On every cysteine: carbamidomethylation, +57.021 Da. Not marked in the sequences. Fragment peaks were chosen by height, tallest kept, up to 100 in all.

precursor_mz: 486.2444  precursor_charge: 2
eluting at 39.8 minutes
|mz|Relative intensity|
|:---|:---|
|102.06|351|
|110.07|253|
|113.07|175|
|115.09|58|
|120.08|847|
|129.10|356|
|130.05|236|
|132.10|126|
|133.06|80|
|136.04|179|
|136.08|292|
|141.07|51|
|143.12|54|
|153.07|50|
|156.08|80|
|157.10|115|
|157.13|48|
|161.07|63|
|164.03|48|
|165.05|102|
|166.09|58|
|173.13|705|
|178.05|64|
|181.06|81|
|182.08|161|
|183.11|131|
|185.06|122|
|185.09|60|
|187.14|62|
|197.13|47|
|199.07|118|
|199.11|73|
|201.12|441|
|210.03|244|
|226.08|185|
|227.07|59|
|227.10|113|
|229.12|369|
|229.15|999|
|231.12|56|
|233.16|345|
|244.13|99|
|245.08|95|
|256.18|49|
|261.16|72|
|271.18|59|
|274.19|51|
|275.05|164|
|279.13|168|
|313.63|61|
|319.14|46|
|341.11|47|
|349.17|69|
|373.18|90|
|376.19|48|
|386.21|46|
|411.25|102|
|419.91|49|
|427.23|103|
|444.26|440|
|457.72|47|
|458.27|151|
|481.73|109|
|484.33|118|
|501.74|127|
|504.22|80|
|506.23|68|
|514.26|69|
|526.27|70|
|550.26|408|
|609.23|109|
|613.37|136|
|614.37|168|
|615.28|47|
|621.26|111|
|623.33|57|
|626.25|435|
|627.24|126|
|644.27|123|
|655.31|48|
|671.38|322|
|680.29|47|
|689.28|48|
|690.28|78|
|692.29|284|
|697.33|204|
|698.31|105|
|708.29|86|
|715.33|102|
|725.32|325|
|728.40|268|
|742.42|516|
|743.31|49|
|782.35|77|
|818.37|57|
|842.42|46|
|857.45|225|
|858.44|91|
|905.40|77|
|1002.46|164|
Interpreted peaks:
  132.10 y1+ +L
  229.15 y2+ +P
  484.33 y4+ +RV
  613.37 y5+ +E
  728.40 y6+ +D
  644.27 b5+
  226.08 b2-H2O+
  227.07 b2-NH3+
  341.11 b3-H2O+
  626.25 b5-H2O+
  627.24 b5-NH3+
  313.63 b5-H2O++
  725.32 b6-H2O+
  102.06 a1+
Peptide candidates:
1. ENDERVPL: 99%
Modified residues: none
Elemental formula: C40H66N12O16
Theoretical neutral mass: 970.4720 Da
Mass error: +2.3 ppm
Backbone bonds with an ion: 6 of 7
Protein: Prolyl endopeptidase-like (PREPL, Q4J6C6)
Position in protein: 643-650
Observed mass: 970.474 Da
Order not shown by the fragments: E1-N2

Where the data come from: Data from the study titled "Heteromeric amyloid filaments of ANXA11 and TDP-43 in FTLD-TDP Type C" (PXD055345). The material is from Homo sapiens. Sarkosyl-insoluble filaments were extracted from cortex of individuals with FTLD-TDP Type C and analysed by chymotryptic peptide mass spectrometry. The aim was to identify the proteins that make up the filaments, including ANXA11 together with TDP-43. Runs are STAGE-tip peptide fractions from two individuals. Recorded for this sample: material: prefrontal cortex, sarkosyl-insoluble filament extract; clinical group: FTLD-TDP type C; extract: sarkosyl-insoluble, chymotrypsin digest; fraction: 1. Digestion: chymotrypsin. The measurements used Q Exactive Plus as the mass spectrometer and HCD for fragmentation.